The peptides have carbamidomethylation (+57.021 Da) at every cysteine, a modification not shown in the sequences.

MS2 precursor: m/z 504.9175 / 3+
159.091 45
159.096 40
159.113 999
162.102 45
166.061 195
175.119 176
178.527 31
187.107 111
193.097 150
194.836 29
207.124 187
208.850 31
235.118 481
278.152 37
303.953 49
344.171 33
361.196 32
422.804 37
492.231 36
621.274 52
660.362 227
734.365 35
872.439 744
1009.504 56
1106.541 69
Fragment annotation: 175.119 = y1; 361.196 = y2; 660.362 = y4; 872.439 = y6; 1009.504 = y7; 1106.541 = y8; 187.107 = b2; 344.171 = y2-17; 159.113 = a2; 207.124 = internal PH-28; 235.118 = internal PH; 159.091 = imm(W)
Plausible peptides:
  SVGYPHPDWIWR | high, 99%
Elemental formula: C73H97N19O17
Precursor error: -0.2 ppm
Bonds covered: 7 of 11
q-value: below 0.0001
Source protein: Neuroplastin (NPTN, Q9Y639)
Protein positions: 261-272
Precursor neutral mass: 1511.731 Da
Order not shown by the fragments: S1-V2, G3-Y4, P7-D8, W9-I10

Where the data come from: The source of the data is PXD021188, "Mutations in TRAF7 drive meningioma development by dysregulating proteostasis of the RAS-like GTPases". Sample: Homo sapiens. Recorded for this sample: material: primary meningeal cells; extract: tryptic digest, total proteome. For digestion, trypsin was used. The instrument was Q Exactive HF.